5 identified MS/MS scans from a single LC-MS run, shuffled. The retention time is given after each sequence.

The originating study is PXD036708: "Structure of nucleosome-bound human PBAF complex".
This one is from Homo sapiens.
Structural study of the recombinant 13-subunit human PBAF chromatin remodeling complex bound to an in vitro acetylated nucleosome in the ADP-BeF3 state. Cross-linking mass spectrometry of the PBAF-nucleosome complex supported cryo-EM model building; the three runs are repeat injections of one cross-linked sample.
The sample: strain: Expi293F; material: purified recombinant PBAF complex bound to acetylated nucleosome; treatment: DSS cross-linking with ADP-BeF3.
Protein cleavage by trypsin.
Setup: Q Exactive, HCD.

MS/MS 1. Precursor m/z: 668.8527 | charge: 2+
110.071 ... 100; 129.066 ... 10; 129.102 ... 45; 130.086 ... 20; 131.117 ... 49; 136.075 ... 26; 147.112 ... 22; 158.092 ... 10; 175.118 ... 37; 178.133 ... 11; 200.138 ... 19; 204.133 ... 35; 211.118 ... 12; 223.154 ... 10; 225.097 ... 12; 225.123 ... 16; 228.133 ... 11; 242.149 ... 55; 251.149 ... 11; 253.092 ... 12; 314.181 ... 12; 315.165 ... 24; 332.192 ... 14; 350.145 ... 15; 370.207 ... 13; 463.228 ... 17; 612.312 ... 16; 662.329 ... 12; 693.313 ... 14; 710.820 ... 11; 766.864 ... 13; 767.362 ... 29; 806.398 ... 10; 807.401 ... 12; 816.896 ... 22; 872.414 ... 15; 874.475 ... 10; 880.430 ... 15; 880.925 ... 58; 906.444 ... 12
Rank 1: LPDHLQMAVQGK
How sure: secure
Close rivals: nothing close
Annotated peaks:
mz,ion
110.071,immonium H
129.102,y1-H2O
204.133,y2
315.165,y3-NH3
147.112,y1
130.086,y1-NH3
463.228,b4
612.312,y11^2
350.145,int PDH
332.192,y3
314.181,y3-H2O
906.444,b8
874.475,y8
Retention time: 42.3 min

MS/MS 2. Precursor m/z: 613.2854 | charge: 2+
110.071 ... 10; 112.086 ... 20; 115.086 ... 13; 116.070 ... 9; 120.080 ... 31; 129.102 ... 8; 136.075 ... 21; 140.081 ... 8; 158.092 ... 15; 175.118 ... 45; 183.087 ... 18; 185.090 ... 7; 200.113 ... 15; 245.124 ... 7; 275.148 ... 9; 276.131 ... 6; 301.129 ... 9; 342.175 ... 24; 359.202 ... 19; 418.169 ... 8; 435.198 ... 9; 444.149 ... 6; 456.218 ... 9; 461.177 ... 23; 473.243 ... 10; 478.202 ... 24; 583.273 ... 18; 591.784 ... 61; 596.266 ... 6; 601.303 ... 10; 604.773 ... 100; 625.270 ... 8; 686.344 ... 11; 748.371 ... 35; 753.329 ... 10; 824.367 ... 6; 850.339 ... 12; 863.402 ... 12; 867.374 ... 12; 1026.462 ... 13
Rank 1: [+43.0058]-RYDFQNPSR
How sure: probable
Close rivals: nothing close
Annotated peaks:
mz,ion
604.773,p-NH3^2
175.118,y1
748.371,y6
120.080,immonium F
342.175,y3-NH3
478.202,b3
461.177,b3-NH3
136.075,immonium Y
112.086,immonium R-NH3
359.202,y3
200.113,b1
158.092,y1-NH3
1026.462,y8
850.339,b6-NH3
863.402,y7
867.374,b6
601.303,y5
473.243,y4
753.329,b5
456.218,y4-NH3
625.270,b4
245.124,y2-NH3
185.090,int PS
276.131,int FQ
Retention time: 28.5 min

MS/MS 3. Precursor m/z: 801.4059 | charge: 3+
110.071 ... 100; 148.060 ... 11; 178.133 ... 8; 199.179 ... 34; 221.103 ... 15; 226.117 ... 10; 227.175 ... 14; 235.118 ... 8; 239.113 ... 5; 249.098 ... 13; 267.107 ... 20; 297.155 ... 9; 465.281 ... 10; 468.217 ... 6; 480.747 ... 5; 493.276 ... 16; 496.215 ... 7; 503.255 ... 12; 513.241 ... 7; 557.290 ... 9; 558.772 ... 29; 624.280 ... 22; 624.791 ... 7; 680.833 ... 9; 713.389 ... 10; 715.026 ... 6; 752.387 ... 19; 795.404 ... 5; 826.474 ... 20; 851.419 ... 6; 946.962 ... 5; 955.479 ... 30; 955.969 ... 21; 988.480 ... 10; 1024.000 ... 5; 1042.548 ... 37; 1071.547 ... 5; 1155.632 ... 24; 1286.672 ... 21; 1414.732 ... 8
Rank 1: LIEHPSSSHQMLSEIRPQAIE
How sure: secure
Close rivals: nothing close
Annotated peaks:
mz,ion
110.071,immonium H
1042.548,y9
199.179,a2
955.479,y17^2
558.772,b10^2
1155.632,y10
1286.672,y11
267.107,int EH
826.474,y7
493.276,b4
227.175,b2
249.098,int EH-H2O
148.060,y1
988.480,b9
713.389,y6
226.117,int PQ
465.281,a4
297.155,int PQA
680.833,b12^2
557.290,y5
1414.732,y12
235.118,int HP
496.215,int PSSSH
851.419,b8
795.404,p-H2O^3
239.113,int EH-CO
946.962,y17-NH3^2
1024.000,y18^2
1071.547,b19^2
Retention time: 47.2 min

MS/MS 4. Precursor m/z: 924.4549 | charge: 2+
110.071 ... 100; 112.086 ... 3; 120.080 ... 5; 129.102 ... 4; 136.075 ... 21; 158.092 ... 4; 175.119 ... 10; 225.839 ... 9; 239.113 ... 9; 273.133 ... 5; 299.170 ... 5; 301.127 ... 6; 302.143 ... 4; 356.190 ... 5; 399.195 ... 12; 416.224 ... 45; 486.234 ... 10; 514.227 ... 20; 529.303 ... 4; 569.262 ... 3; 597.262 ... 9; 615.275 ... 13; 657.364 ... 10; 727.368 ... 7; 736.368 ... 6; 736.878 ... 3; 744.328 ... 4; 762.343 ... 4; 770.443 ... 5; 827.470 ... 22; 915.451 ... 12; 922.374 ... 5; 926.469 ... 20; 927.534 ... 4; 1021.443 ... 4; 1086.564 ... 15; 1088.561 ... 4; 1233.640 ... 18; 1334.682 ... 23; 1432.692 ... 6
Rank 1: RGYHTFC[+57.0215]VGLGAIPSGR
How sure: probable
Close rivals: nothing close
Annotated peaks:
mz,ion
110.071,immonium H
416.224,y4
1334.682,y13
827.470,y9
136.075,immonium Y
1233.640,y12
1086.564,y11
399.195,y4-NH3
915.451,p-H2O^2
175.119,y1
657.364,y7
239.113,int HT
727.368,y14-H2O^2
1432.692,b13
736.368,y14^2
301.127,int YH
770.443,y8
120.080,immonium F
299.170,int GLGA
273.133,int YH-CO
1021.443,b8
529.303,y5
302.143,y3-NH3
158.092,y1-NH3
112.086,immonium R-NH3
Retention time: 89.5 min

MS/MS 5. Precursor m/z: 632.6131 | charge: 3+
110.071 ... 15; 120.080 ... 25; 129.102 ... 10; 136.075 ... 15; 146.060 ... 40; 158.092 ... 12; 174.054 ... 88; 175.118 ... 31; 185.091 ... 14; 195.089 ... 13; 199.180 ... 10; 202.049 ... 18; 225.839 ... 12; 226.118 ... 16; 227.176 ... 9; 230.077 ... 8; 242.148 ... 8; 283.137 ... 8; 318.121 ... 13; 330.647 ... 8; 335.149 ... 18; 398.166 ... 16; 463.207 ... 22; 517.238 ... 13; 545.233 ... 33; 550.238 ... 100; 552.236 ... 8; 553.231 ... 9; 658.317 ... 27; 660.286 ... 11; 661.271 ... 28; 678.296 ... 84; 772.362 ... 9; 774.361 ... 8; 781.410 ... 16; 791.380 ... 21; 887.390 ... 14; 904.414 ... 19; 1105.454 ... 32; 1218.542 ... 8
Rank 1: DPQGFINDW[+31.9898]LQSQC[+57.0215]R
How sure: probable
Close rivals: nothing close
Annotated peaks:
mz,ion
550.238,y4
678.296,y5
545.233,b5
1105.454,b9
175.118,y1
661.271,y5-NH3
658.317,b6
120.080,immonium F
463.207,y3
791.380,y6
335.149,y2
398.166,b4
226.118,int PQ
887.390,b8
185.091,a2
318.121,y2-NH3
517.238,a5
158.092,y1-NH3
660.286,y5-H2O
772.362,b7
330.647,y5-H2O^2
774.361,y6-NH3
1218.542,b10
242.148,int LQ
230.077,int ND
283.137,int PQG
Retention time: 83.6 min